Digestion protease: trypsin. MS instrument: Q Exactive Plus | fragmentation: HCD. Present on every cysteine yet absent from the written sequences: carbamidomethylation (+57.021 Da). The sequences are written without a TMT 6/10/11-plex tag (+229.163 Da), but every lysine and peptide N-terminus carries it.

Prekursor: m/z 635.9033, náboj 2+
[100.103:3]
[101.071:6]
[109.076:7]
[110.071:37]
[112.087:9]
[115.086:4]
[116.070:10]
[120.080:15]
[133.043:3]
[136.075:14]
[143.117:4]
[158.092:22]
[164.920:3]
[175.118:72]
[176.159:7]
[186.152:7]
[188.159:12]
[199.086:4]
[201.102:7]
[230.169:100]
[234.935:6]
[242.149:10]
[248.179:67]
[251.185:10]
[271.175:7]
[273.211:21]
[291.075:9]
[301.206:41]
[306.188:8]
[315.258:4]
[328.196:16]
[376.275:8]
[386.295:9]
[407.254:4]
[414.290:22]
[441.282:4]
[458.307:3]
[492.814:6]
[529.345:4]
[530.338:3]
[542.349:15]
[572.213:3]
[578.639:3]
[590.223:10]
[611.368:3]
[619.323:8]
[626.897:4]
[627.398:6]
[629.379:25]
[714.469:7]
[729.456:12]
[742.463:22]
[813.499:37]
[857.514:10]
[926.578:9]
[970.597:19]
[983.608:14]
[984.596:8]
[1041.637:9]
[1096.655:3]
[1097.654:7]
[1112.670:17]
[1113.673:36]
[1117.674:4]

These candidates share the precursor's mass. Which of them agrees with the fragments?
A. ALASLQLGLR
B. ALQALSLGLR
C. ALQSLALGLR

Answer C: ALQSLALGLR. Compare the matched b and y ions: 9 for A, 11 for B and 14 for C.

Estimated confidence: near certain
Peak assignments:
101.071,immonium Q
112.087,immonium R-17
158.092,y(1)-17
175.118,y(1)
230.169,whole tag
242.149,internal LQ
271.175,y(2)-17
273.211,a(1)
301.206,b(1)
328.196,y(3)-17
386.295,a(2)
414.290,b(2)
441.282,y(4)-17
458.307,y(4)
529.345,y(5)
542.349,b(3)
611.368,b(4)-18
626.897,precursor-18(2+)
627.398,precursor-17(2+)
629.379,b(4)
714.469,a(5)
729.456,y(7)
742.463,b(5)
813.499,b(6)
857.514,y(8)
926.578,b(7)
970.597,y(9)
983.608,b(8)